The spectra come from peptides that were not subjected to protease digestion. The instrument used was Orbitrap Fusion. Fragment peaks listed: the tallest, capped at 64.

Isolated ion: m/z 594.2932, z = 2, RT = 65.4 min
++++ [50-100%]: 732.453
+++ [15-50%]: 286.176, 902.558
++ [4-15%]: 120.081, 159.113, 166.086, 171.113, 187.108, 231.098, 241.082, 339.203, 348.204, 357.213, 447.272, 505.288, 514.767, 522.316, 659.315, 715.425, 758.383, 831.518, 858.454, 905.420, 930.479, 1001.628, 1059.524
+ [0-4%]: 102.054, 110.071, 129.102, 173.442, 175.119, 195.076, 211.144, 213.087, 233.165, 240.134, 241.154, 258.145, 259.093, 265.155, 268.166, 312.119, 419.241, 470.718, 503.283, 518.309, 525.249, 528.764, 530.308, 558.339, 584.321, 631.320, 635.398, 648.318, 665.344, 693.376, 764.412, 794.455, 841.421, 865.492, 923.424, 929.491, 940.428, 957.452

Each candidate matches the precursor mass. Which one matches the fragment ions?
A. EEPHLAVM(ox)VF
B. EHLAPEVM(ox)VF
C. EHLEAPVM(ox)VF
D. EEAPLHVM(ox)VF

Option D: EEAPLHVM(ox)VF.

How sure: 0.99
Ion assignments:
102.054 → a1
110.071 → immonium H
120.081 → immonium F
166.086 → y1
231.098 → a2
241.082 → b2-H2O
259.093 → b2
265.155 → y2
312.119 → b3-H2O
348.204 → internal PLH
419.241 → internal APLH
447.272 → internal PLHV
584.321 → y5-CH4SO
648.318 → y5
659.315 → b6-H2O
693.376 → internal PLHVM(ox)V
758.383 → b7-H2O
794.455 → y7-CH4SO
858.454 → y7
865.492 → y8-CH4SO
905.420 → b8-H2O
923.424 → b8
929.491 → y8
Further peaks fit a co-eluting peptide: SVVAVPLPLHR [z=2] - y1 175.119, b2 187.108, b3 286.176, b4 357.213, y4 522.316, y5 635.398, y6 732.453, y7 831.518, y8 902.558, y9 1001.628